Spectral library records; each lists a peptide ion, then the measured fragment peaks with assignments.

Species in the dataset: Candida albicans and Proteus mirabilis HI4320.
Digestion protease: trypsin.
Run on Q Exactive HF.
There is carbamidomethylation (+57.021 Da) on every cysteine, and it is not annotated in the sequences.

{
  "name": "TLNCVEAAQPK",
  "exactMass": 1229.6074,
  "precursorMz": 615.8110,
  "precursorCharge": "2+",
  "mz": [129.102, 130.086, 132.077, 133.043, 136.076, 140.070, 141.102, 142.122, 143.082, 143.118, 147.113, 153.066, 158.093, 169.133, 171.076, 175.119, 183.113, 185.092, 186.124, 187.144, 195.076, 199.181, 200.103, 201.087, 201.123, 203.102, 213.087, 215.139, 216.054, 218.058, 218.150, 226.118, 226.155, 227.176, 228.135, 229.119, 232.112, 238.119, 240.134, 244.165, 247.086, 254.114, 258.054, 258.145, 260.106, 266.114, 267.113, 271.141, 272.122, 275.080, 276.156, 283.141, 289.150, 297.153, 300.155, 302.838, 311.171, 321.157, 329.130, 329.182, 338.182, 346.209, 351.203, 354.213, 355.106, 355.197, 357.122, 365.146, 371.191, 372.223, 373.118, 374.150, 382.170, 389.150, 389.239, 398.201, 400.180, 443.261, 451.267, 460.187, 486.162, 503.193, 512.291, 514.298, 531.223, 552.289, 557.201, 574.227, 625.327, 643.341, 645.264, 668.317, 739.356, 742.407, 840.405, 902.446, 912.423, 999.454, 1000.435, 1016.483],
  "intensity": [183, 69, 129, 118, 25, 47, 29, 48, 33, 71, 111, 33, 36, 18, 27, 115, 19, 45, 19, 999, 21, 23, 57, 23, 21, 22, 27, 198, 24, 20, 40, 19, 84, 24, 42, 42, 69, 23, 24, 482, 35, 32, 28, 22, 46, 26, 21, 51, 20, 184, 18, 53, 24, 19, 45, 20, 29, 24, 22, 56, 32, 29, 22, 86, 30, 127, 31, 42, 36, 40, 18, 73, 24, 36, 26, 23, 31, 81, 30, 39, 21, 47, 23, 134, 20, 21, 26, 29, 48, 233, 34, 150, 125, 111, 97, 63, 21, 23, 51, 74],
  "annotation": ["y1-H2O", "y1-NH3", "", "immonium C(cam)", "", "", "", "", "internal AA", "", "y1", "", "", "", "", "", "", "", "", "a2", "", "", "internal AQ", "internal EA", "internal VE-CO", "", "", "b2", "", "", "", "internal QP", "y2-H2O", "", "internal LN", "internal VE", "internal CV-CO", "", "", "y2", "internal NC-CO", "internal EAA-H2O", "", "", "internal CV", "", "", "internal AAQ", "internal EAA", "internal NC", "", "", "", "internal AQP", "internal VEA", "", "b3-H2O", "", "", "b3", "", "", "", "y3-H2O", "", "y3-NH3", "", "", "internal VEAA", "y3", "", "internal NCV", "", "internal CVE", "", "", "internal EAAQ", "y4", "", "internal CVEA", "", "internal NCVE", "", "y5", "", "", "", "", "y6-H2O", "y6", "", "", "", "y7", "", "y8", "", "y9-NH3", "", "y9"]
}
Estimated probability: 0.99

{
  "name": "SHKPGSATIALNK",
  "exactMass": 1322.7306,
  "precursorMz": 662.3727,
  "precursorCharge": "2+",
  "mz": [122.072, 129.102, 130.087, 136.062, 147.113, 150.067, 152.057, 152.082, 155.080, 157.133, 166.061, 167.093, 175.120, 179.093, 180.076, 185.128, 195.088, 197.104, 207.088, 208.072, 209.092, 216.467, 225.098, 226.122, 242.114, 244.129, 248.152, 261.156, 266.161, 295.142, 300.146, 312.048, 313.150, 319.160, 353.193, 353.771, 374.240, 396.188, 414.199, 445.277, 467.224, 491.264, 499.286, 509.273, 527.285, 558.357, 570.328, 580.310, 598.321, 711.400, 726.414, 954.526, 971.552, 1099.642, 1177.630],
  "intensity": [33, 297, 46, 118, 58, 26, 133, 65, 18, 27, 47, 98, 57, 70, 20, 29, 120, 164, 76, 223, 22, 51, 999, 25, 32, 53, 26, 104, 81, 41, 24, 23, 52, 22, 97, 21, 34, 128, 81, 108, 23, 21, 23, 54, 71, 27, 26, 103, 108, 32, 26, 30, 241, 38, 22],
  "annotation": ["", "y1-H2O", "y1-NH3", "", "y1", "", "", "", "internal PG", "internal IA-CO", "", "", "", "", "", "internal IA", "", "a2", "b2-H2O", "", "", "", "b2", "", "internal PGS", "y2-NH3", "", "y2", "internal HK", "", "", "", "internal PGSA", "", "b3", "", "y3", "", "internal PGSAT", "y4", "", "", "", "", "internal PGSATI", "y5", "", "b12-H2O^2", "", "", "", "y10-NH3", "y10", "y11", "b12"]
}
Estimated probability: 0.99

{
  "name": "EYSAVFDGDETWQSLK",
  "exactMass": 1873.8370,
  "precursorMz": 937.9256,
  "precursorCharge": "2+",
  "mz": [120.081, 129.103, 136.076, 147.113, 157.135, 159.077, 159.091, 175.119, 185.127, 216.420, 219.079, 247.108, 258.148, 260.197, 265.118, 275.102, 293.112, 304.131, 332.164, 344.124, 347.228, 362.135, 374.118, 380.145, 410.172, 415.158, 433.171, 475.284, 482.964, 486.294, 661.369, 808.312, 871.480, 872.498, 873.512, 985.525, 986.535, 987.537, 1063.496, 1064.521, 1099.632, 1123.018, 1156.637, 1157.642, 1326.604, 1539.739],
  "intensity": [551, 278, 574, 353, 276, 466, 382, 362, 293, 483, 314, 330, 251, 221, 999, 483, 258, 215, 456, 848, 336, 963, 236, 246, 235, 254, 509, 255, 242, 241, 288, 241, 295, 501, 353, 264, 287, 296, 273, 259, 209, 221, 306, 576, 264, 225],
  "annotation": ["immonium F", "y1-H2O", "immonium Y", "y1", "", "", "immonium W", "", "", "", "", "", "", "y2", "a2", "b2-H2O", "b2", "", "", "", "y3", "b3-H2O", "", "b3", "", "", "b4-H2O", "y4", "", "", "y5", "", "", "", "", "", "", "", "y9", "", "", "", "", "", "", ""]
}
Estimated probability: 0.99

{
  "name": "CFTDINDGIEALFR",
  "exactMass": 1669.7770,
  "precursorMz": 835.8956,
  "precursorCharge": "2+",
  "mz": [120.081, 133.044, 138.055, 157.383, 161.039, 171.113, 173.128, 175.119, 189.103, 199.183, 201.123, 202.055, 217.079, 219.082, 245.078, 263.084, 280.112, 308.107, 322.187, 348.179, 391.141, 409.155, 435.271, 506.309, 524.184, 635.356, 805.453, 920.479, 1034.522, 1128.714, 1147.597, 1148.626, 1263.630],
  "intensity": [414, 150, 171, 69, 85, 69, 193, 229, 100, 81, 109, 108, 93, 83, 94, 150, 999, 357, 105, 78, 88, 140, 83, 312, 200, 166, 477, 118, 323, 92, 143, 126, 160],
  "annotation": ["immonium F", "a1", "", "", "", "internal GI", "", "y1", "", "", "", "", "", "", "", "", "a2", "b2", "y2", "", "b3-H2O", "b3", "y3", "y4", "b4", "y5", "y7", "y8", "y9", "", "y10", "", ""]
}
Estimated probability: 0.99

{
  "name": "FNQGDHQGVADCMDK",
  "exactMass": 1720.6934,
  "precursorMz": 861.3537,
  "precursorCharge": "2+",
  "mz": [120.081, 129.102, 130.086, 132.075, 133.043, 136.075, 147.113, 155.092, 173.128, 175.119, 186.086, 187.071, 189.566, 216.080, 217.097, 218.495, 225.097, 226.081, 226.118, 227.104, 228.134, 243.108, 244.128, 245.091, 246.180, 253.093, 262.116, 262.143, 264.082, 266.124, 268.128, 270.143, 276.064, 279.144, 288.152, 292.075, 302.816, 316.092, 330.165, 339.163, 347.102, 369.208, 375.225, 390.178, 393.183, 407.103, 417.187, 420.160, 421.148, 438.171, 476.271, 483.235, 518.155, 549.206, 553.209, 578.373, 593.167, 594.264, 599.301, 606.234, 608.278, 654.259, 662.367, 665.294, 668.232, 671.284, 677.292, 699.281, 716.308, 717.298, 739.267, 797.390, 810.324, 827.340, 838.343, 884.365, 895.366, 896.355, 908.364, 955.423, 966.401, 983.422, 984.443, 1006.402, 1023.411, 1054.480, 1160.471, 1169.488, 1235.625, 1332.508],
  "intensity": [999, 904, 575, 79, 208, 98, 739, 78, 76, 138, 75, 89, 54, 96, 223, 74, 68, 69, 209, 62, 68, 98, 146, 161, 96, 106, 268, 745, 105, 136, 65, 125, 205, 85, 84, 104, 118, 62, 72, 77, 164, 106, 83, 106, 339, 306, 65, 70, 76, 158, 178, 71, 64, 94, 708, 63, 90, 66, 93, 80, 73, 68, 111, 85, 301, 188, 86, 253, 217, 65, 375, 358, 89, 237, 117, 145, 610, 202, 60, 115, 78, 183, 77, 273, 133, 75, 179, 170, 82, 86],
  "annotation": ["immonium F", "y1-H2O", "y1-NH3", "", "immonium C(cam)", "", "y1", "", "", "", "internal QG", "internal AD", "", "", "", "", "internal DH-CO", "", "", "", "internal GVA", "internal NQ", "y2-H2O", "b2-NH3", "", "internal DH", "b2", "y2", "internal CM-CO", "internal HQ", "", "", "internal DC", "", "", "internal CM", "", "", "", "", "internal ADC", "", "", "b3", "y3", "internal DCM", "", "", "", "internal QGDH", "", "", "", "", "y4", "", "", "", "", "", "", "", "", "", "y5", "a6", "", "b6", "", "", "y6", "", "b7-NH3", "b7", "y7", "b8", "y8", "", "", "", "b9-NH3", "b9", "", "y9-NH3", "y9", "b10", "y10", "b11", "", "y12"]
}
Estimated probability: 0.99

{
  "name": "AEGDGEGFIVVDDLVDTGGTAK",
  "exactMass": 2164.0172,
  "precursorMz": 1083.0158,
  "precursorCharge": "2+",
  "mz": [120.081, 129.102, 136.076, 147.113, 169.060, 173.093, 175.120, 177.103, 185.093, 185.165, 187.072, 200.140, 201.088, 205.098, 213.160, 216.098, 218.150, 230.077, 233.166, 244.093, 258.109, 261.159, 263.140, 276.135, 284.089, 297.158, 301.114, 302.099, 302.842, 313.114, 314.098, 318.182, 319.197, 330.129, 331.126, 334.141, 341.110, 344.145, 345.156, 355.126, 359.121, 363.167, 373.138, 376.219, 391.162, 393.141, 412.144, 415.226, 417.250, 429.199, 433.241, 443.216, 470.152, 475.186, 485.197, 488.170, 497.274, 506.183, 509.162, 513.195, 514.289, 516.279, 523.188, 527.171, 532.207, 534.199, 534.289, 541.189, 542.283, 545.202, 559.208, 598.208, 616.228, 631.299, 649.317, 658.288, 661.250, 692.241, 717.286, 727.259, 735.288, 745.281, 748.388, 753.396, 763.291, 858.368, 861.469, 976.509, 977.500, 996.515, 1073.515, 1091.527, 1190.597, 1289.655, 1345.642, 1347.672, 1402.734, 1492.687, 1550.832, 1606.816],
  "intensity": [276, 180, 189, 128, 86, 170, 129, 60, 62, 79, 318, 81, 320, 64, 101, 65, 152, 204, 88, 221, 217, 64, 118, 62, 155, 61, 65, 171, 81, 68, 61, 159, 103, 119, 78, 99, 214, 76, 64, 75, 192, 127, 212, 225, 127, 163, 98, 139, 74, 118, 528, 230, 74, 97, 98, 103, 61, 63, 74, 75, 83, 72, 62, 119, 82, 76, 999, 72, 221, 156, 68, 114, 127, 108, 640, 94, 81, 62, 111, 79, 98, 204, 254, 90, 170, 70, 295, 242, 76, 101, 113, 362, 504, 470, 102, 68, 156, 83, 65, 110],
  "annotation": ["immonium F", "y1-H2O", "", "y1", "internal EG-H2O", "a2", "", "internal GF-CO", "", "internal IV-CO", "internal EG", "y2-H2O", "b2", "internal GF", "internal IV", "internal TGG", "y2", "internal GDG", "internal FI-CO", "internal GEG", "b3", "internal FI", "", "", "internal EGD-H2O", "", "", "internal EGD", "", "", "", "internal GFI", "y3", "internal VDD", "internal DTGG", "internal EGF", "", "internal DDL", "", "b4-H2O", "internal EGDG", "", "b4", "y4", "internal GEGF", "", "b5-H2O", "y5-H2O", "internal GFIV", "internal VVDD", "y5", "internal VDDL", "", "", "", "", "", "", "", "", "", "y6-H2O", "", "", "", "", "y6", "b6-H2O", "", "", "b6", "b7-H2O", "b7", "y7-H2O", "y7", "", "", "", "", "", "", "b8-H2O", "y8", "", "b8", "b9-H2O", "y9", "y10", "", "", "y11-H2O", "y11", "y12", "y13", "", "", "y14", "", "", "y16"]
}
Estimated probability: 0.99